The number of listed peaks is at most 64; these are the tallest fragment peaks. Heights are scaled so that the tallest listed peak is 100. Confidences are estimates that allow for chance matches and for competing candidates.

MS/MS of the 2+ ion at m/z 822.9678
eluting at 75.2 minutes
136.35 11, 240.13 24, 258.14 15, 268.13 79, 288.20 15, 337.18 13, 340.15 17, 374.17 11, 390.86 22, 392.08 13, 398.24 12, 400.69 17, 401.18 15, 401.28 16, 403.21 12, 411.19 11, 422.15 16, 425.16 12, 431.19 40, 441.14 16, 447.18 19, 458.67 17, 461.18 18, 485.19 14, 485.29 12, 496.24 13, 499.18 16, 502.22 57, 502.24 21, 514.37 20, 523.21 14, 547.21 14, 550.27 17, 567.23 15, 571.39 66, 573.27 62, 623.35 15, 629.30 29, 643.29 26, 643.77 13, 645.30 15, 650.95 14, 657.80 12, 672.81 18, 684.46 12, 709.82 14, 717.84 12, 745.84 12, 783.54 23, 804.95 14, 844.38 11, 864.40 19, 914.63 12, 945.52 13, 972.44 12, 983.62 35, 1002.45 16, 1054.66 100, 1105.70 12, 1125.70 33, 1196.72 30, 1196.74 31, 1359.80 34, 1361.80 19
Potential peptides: {"E[+57.0215]VYAAAAEVLGLILR": 0.35, "[+57.0215]-EVYAAAAEVLGLILR": 0.05}
Annotation under the best match: a2 at 258.14; b2-H2O at 268.13; y2 at 288.20; y3 at 401.28; b3-H2O at 431.19; b4-H2O at 502.22; y4 at 514.37; y5 at 571.39; b5-H2O at 573.27; y6 at 684.46; y7 at 783.54; b8-H2O at 844.38; y9 at 983.62; y10 at 1054.66; y11 at 1125.70; y12 at 1196.74; y13 at 1359.80

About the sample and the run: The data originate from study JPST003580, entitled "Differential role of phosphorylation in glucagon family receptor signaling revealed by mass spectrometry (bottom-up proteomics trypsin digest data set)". Source organism: Homo sapiens. Sample details: strain: FreeStyle 293-F; material: cells; treatment: biotinylated GCGR agonist; dose: 1 µM; time: 10 min. Protein digestion was performed with trypsin.